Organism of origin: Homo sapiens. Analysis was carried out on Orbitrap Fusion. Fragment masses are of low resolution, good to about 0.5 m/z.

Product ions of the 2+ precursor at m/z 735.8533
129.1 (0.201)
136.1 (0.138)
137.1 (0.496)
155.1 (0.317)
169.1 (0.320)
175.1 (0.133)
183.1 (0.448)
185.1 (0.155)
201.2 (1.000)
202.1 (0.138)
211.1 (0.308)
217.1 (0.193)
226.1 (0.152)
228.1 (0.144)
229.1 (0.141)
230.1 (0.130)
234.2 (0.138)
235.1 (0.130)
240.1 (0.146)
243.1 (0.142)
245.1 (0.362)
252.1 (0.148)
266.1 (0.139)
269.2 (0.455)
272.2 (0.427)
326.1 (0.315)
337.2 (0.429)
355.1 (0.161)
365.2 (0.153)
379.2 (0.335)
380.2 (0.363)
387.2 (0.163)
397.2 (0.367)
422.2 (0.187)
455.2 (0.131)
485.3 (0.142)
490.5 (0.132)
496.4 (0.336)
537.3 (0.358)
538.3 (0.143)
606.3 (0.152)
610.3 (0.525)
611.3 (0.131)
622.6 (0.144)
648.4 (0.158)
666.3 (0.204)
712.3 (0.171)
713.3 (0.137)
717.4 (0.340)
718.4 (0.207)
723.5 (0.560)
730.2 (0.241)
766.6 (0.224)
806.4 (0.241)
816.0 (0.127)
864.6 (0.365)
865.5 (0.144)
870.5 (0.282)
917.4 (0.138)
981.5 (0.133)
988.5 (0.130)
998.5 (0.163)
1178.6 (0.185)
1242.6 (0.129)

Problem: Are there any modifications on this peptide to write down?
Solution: Yes. The peptide carries the following: oxidation on M6 and a heavy SILAC label on K12.

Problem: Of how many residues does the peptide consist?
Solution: The peptide has 12 residues.

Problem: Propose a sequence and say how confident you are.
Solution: EVDEQM(ox)LNVQNK(+8), 0.99

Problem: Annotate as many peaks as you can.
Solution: 155.1 [y1], 269.2 [y2], 397.2 [y3], 496.4 [y4], 610.3 [y5], 723.5 [y6], 870.5 [y7], 998.5 [y8], 1242.6 [y10], 137.1 [y1-18], 252.1 [y2-17], 379.2 [y3-18], 380.2 [y3-17], 981.5 [y8-17], 211.1 [b2-18], 326.1 [b3-18], 455.2 [b4-18], 730.2 [b6-18], 201.2 [a2], 611.3 [y5 M+1]